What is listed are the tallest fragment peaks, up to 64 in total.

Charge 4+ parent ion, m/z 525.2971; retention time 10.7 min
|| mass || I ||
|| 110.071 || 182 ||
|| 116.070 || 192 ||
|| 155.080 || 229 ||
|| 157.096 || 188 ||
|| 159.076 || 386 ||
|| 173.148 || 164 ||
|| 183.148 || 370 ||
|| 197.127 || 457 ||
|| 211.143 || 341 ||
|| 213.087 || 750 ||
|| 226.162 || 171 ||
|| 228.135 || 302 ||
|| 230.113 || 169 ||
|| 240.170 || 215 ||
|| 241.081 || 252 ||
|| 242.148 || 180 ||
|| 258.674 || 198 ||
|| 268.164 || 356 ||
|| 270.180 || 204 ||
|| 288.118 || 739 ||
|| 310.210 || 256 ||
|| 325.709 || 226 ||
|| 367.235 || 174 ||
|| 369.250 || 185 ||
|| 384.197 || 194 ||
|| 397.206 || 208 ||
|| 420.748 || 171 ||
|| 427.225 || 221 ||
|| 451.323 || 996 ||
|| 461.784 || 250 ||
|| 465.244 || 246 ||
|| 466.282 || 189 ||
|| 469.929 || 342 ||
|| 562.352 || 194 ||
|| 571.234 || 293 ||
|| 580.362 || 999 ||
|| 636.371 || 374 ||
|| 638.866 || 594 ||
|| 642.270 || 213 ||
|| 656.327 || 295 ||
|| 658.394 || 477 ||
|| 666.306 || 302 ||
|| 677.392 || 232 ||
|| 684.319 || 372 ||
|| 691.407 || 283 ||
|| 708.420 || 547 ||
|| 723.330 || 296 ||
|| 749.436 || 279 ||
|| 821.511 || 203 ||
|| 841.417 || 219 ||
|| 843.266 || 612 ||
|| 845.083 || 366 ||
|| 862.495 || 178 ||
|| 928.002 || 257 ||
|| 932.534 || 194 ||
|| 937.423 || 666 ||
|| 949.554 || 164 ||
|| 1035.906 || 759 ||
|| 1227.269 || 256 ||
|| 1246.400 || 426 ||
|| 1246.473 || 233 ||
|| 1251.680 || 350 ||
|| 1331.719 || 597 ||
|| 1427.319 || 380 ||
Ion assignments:
451.32,y1
226.16,y1(2+)
580.36,y2
708.42,y3
821.51,y4
949.55,y5
658.39,y9(2+)
159.08,b2
288.12,b3
684.32,b7
562.35,y2-H2O
691.41,y3-NH3
932.53,y5-NH3
466.28,y5-H2O(2+)
666.31,b7-H2O
656.33,a7
228.14,internal AVG
268.16,internal GPI
310.21,internal PIV
367.24,internal VGPI
397.21,internal LPDA
Putative peptide: SAELPDAVGPIVQLQEK[+304.2071] (very high)
PTMs: a TMTpro tag on K17
Calculated mass: 2097.1642 Da
Error: -2.3 ppm
Matched intensity: 37%
Backbone bonds with an ion: 9 of 16
Protein: KH domain-containing RNA-binding protein QKI (QKI, Q96PU8)
Taxon: Homo sapiens
Observed mass: 2097.159 Da

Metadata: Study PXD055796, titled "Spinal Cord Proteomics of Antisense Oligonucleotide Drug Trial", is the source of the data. Origin (species): Homo sapiens. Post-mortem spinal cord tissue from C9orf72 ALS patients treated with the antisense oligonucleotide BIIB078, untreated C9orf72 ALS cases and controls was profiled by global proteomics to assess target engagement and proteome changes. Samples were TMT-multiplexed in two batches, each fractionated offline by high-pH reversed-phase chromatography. Sample details: run type: fraction series; material: spinal cord tissue; extract: high-pH reversed-phase peptide fraction; fraction: 62. Digestion protease: trypsin. Acquired on Orbitrap Astral with HCD.